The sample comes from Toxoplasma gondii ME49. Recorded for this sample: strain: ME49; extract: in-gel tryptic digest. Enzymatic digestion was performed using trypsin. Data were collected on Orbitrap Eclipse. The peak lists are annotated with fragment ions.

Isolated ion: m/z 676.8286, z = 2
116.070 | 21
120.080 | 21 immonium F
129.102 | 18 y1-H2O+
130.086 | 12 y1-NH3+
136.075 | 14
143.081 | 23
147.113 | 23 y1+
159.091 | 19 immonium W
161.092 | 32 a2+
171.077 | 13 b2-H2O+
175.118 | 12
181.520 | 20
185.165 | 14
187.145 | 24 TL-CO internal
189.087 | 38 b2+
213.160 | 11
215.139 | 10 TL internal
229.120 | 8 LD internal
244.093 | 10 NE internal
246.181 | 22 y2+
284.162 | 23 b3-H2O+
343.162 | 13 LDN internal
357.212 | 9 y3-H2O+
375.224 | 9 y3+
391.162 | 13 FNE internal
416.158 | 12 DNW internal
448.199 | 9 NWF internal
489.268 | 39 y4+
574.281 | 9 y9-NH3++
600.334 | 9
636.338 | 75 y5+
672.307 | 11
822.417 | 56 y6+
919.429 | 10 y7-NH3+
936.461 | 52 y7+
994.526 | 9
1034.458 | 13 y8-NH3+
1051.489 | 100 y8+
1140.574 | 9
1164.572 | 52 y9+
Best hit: STLDNWFNEVK
Confidence: 99%
Close rivals: n/a
Modified residues: none | Elemental formula: C61H89N15O20 | Monoisotopic mass: 1351.6408 Da | Error: +1.3 ppm | Bond coverage: 9 of 10 | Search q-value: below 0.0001 | Protein: SWI2/SNF2 ISWI-like (AT hook) (TGME49_273870, S8F5C2) | Residues: 258-268 | Species: Toxoplasma gondii